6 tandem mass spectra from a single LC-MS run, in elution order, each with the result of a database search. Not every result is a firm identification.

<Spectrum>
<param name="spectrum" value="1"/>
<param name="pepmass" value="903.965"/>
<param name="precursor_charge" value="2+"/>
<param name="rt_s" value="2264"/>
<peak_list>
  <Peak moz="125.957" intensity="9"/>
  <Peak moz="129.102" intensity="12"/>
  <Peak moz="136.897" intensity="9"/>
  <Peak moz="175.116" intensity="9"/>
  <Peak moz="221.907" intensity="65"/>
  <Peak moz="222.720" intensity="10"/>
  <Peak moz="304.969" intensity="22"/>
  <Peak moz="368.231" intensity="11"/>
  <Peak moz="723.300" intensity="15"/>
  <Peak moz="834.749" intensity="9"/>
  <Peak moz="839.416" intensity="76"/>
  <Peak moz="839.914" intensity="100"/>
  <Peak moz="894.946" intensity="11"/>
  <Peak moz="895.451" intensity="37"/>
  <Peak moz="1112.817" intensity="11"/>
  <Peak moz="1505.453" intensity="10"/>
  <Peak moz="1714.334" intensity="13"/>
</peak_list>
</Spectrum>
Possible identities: none found
Precursor neutral mass: 1805.915 Da

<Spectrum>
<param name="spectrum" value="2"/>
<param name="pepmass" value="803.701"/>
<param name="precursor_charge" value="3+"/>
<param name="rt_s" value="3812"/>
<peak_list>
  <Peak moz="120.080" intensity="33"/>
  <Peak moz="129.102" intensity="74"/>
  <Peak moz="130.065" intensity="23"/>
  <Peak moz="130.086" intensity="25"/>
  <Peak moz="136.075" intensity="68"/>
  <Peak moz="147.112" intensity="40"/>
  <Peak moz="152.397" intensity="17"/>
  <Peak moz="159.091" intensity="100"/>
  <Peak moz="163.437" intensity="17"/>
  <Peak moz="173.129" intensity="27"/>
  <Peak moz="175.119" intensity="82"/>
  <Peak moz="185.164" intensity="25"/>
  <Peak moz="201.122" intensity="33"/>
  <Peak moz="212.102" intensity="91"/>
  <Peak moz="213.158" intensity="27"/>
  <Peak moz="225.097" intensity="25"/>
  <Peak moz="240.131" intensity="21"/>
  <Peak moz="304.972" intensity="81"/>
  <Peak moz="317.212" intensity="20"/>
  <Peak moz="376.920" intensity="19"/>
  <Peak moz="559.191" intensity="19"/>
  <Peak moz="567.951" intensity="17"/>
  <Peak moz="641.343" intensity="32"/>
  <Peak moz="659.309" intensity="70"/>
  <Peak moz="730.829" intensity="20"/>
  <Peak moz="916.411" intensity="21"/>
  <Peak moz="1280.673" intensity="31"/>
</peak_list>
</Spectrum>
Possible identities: unknown
Precursor neutral mass: 2408.081 Da

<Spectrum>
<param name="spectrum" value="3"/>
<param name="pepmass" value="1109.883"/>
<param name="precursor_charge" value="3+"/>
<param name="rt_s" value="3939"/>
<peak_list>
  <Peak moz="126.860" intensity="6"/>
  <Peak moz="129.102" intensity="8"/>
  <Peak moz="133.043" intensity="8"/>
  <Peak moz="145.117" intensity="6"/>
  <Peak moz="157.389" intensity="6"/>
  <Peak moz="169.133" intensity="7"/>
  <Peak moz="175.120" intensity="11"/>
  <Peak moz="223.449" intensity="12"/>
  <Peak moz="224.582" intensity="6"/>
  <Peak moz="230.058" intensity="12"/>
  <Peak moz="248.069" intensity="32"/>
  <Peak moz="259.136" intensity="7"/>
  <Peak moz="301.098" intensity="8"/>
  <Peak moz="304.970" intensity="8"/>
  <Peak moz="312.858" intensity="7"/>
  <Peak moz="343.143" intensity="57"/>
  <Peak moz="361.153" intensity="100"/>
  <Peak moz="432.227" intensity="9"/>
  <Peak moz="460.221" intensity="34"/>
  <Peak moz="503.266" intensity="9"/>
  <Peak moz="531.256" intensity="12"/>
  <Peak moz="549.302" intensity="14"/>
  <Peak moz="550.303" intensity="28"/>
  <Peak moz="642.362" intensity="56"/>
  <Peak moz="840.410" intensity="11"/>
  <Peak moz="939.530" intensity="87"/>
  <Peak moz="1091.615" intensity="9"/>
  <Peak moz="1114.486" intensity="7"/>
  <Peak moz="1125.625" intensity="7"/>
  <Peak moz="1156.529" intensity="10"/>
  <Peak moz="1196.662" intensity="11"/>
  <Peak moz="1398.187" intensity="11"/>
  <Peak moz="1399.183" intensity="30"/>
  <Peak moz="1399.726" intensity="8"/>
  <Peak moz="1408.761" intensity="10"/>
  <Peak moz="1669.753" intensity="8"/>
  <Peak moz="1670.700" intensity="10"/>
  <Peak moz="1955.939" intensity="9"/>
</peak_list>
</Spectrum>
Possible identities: none found
Precursor neutral mass: 3326.627 Da

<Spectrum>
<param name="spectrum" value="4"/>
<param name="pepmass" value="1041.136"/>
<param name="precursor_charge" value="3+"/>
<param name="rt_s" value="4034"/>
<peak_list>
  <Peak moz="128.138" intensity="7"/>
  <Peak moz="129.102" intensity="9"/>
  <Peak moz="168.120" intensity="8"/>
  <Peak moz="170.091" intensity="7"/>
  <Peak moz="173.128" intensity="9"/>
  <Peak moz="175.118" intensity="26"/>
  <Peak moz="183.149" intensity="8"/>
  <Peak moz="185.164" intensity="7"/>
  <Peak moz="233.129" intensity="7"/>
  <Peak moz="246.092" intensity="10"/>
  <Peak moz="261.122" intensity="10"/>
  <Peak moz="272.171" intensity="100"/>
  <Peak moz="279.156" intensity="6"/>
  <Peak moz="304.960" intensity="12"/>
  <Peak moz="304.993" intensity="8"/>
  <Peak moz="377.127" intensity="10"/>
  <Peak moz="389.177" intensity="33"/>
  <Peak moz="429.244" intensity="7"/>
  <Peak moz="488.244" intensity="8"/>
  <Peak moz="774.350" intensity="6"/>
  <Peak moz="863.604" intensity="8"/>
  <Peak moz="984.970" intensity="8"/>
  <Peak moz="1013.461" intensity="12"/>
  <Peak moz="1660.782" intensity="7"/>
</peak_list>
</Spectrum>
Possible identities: unassigned
Precursor neutral mass: 3120.386 Da

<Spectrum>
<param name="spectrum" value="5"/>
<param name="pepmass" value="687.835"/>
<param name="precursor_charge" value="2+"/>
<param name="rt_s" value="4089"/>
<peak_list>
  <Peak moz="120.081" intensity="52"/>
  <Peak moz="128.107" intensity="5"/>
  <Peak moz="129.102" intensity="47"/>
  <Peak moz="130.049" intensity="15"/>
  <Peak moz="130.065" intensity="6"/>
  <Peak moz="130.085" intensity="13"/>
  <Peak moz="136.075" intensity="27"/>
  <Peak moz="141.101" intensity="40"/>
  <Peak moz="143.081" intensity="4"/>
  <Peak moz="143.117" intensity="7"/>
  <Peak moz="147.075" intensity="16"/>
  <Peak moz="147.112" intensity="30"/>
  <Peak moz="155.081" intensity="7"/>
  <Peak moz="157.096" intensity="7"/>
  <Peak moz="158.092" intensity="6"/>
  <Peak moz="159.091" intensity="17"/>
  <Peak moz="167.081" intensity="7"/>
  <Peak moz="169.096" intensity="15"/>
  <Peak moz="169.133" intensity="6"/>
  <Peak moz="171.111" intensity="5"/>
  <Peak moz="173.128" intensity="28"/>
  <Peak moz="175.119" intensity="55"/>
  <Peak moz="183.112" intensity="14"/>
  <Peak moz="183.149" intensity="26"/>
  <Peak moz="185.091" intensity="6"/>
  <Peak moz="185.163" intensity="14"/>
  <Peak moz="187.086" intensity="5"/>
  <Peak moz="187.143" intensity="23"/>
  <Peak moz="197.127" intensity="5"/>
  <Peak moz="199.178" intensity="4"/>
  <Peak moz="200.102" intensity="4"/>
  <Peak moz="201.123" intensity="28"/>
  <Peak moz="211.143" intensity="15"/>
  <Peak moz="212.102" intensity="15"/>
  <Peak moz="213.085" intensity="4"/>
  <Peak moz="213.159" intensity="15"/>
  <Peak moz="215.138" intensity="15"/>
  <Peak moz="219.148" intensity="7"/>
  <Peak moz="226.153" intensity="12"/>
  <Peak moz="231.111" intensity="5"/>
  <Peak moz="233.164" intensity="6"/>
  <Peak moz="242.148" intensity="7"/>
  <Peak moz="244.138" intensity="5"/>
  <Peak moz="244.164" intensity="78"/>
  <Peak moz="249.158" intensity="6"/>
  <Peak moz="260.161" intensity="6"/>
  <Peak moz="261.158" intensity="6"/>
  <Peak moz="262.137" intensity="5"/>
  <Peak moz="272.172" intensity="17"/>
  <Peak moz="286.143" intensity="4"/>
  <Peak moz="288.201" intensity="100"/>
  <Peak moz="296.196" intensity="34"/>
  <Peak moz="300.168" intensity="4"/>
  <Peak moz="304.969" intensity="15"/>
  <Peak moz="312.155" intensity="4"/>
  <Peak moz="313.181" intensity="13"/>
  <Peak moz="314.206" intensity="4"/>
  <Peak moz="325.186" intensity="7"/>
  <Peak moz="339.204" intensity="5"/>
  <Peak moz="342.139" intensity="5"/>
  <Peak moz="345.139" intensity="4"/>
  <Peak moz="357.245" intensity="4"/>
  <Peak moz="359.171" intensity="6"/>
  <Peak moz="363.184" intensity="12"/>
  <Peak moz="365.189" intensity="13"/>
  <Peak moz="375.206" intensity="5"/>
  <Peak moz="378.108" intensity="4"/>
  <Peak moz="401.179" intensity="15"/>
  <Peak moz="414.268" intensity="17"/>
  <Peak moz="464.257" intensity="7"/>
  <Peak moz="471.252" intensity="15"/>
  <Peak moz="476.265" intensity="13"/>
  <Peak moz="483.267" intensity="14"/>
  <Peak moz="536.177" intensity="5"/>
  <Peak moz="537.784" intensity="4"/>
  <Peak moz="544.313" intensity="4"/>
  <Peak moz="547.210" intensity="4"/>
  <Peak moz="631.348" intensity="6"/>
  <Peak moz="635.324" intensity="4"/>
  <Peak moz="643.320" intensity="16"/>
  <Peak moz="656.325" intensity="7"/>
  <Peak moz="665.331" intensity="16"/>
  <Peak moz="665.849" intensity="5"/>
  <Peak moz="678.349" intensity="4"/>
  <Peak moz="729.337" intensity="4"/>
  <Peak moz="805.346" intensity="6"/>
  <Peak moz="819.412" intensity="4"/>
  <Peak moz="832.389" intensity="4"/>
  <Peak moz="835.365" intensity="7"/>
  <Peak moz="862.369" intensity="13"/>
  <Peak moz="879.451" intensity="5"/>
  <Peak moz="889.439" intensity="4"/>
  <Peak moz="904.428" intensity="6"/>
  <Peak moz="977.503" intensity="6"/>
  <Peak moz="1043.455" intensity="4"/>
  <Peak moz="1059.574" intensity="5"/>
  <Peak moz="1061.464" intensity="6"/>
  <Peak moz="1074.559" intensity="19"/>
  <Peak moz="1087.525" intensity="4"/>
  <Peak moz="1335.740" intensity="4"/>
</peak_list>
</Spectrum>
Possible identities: no confident match
Precursor neutral mass: 1373.655 Da

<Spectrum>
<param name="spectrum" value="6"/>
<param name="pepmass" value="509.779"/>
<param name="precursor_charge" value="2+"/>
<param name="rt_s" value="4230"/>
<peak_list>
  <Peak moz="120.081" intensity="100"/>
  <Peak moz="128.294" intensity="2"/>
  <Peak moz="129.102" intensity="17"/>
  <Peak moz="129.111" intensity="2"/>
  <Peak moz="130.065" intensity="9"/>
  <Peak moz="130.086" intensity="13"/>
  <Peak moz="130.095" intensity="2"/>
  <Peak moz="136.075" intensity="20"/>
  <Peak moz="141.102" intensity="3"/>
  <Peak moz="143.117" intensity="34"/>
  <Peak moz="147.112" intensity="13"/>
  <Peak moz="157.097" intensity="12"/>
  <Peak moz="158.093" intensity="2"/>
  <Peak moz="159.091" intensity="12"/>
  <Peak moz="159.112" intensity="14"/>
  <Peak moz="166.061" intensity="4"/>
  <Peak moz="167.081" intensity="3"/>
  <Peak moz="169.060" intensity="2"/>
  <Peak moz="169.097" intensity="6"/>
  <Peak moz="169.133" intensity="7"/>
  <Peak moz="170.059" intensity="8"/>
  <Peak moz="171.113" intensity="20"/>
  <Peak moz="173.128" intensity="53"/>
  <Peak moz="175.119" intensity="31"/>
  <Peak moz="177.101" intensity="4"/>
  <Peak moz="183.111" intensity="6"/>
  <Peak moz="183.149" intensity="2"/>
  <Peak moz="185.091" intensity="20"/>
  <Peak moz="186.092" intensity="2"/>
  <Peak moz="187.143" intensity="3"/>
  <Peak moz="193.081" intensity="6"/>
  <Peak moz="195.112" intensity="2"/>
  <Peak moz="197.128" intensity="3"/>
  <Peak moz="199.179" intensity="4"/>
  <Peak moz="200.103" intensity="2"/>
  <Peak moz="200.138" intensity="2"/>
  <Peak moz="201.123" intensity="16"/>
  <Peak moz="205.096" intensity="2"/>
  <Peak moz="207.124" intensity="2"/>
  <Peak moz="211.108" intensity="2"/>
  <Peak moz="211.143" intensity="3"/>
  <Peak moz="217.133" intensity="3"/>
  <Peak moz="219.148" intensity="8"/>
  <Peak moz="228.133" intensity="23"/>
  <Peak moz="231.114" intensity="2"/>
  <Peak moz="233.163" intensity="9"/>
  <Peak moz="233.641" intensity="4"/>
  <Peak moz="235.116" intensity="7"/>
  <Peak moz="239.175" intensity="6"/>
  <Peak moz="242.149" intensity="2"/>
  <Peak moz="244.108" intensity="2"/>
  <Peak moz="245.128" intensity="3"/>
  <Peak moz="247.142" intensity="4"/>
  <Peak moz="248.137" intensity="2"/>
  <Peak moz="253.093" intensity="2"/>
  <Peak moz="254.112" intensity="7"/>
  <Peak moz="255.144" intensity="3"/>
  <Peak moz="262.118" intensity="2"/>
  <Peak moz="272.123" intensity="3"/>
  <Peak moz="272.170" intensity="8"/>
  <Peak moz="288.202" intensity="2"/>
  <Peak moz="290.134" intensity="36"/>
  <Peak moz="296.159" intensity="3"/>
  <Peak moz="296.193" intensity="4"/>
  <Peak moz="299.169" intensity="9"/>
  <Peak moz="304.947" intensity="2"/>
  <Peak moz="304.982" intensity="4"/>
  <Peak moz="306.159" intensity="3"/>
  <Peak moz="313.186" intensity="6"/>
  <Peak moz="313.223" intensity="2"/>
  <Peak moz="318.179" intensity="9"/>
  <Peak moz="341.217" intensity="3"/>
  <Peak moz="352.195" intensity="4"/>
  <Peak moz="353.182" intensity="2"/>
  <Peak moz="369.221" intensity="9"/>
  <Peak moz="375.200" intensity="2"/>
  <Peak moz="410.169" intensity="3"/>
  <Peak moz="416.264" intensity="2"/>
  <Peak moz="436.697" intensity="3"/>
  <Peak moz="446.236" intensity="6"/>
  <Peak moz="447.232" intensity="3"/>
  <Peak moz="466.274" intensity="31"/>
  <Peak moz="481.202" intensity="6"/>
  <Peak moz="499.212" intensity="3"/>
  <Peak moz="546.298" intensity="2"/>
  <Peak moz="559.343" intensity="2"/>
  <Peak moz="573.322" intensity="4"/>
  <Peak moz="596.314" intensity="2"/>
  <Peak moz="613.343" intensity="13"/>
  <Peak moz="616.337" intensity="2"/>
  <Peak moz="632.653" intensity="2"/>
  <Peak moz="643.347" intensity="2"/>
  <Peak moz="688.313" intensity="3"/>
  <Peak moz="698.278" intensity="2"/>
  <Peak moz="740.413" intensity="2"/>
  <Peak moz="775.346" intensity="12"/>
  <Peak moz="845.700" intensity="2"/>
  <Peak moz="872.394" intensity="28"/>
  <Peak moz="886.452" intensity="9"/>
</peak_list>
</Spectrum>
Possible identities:
1. GLFVQALPSS - doubtful
Precursor neutral mass: 1017.543 Da
Fragment annotation: 120.081 F immonium | 290.134 y3 | 143.117 a2 | 171.113 b2 | 299.169 int VQA | 318.179 b3 | 446.236 int FVQA | 193.081 y2 | 313.186 int QAL | 272.123 y3-H2O | 375.200 int FVQ | 616.337 b6

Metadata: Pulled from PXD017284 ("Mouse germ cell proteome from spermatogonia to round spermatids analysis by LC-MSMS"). Sample organism: Mus musculus. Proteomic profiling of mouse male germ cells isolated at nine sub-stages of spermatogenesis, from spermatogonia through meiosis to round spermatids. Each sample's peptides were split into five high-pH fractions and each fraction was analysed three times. Sample conditions: material: male germ cells; fraction: fraction 4. Proteins were proteolysed with trypsin. Acquisition details: instrument Q Exactive HF, fragmentation HCD.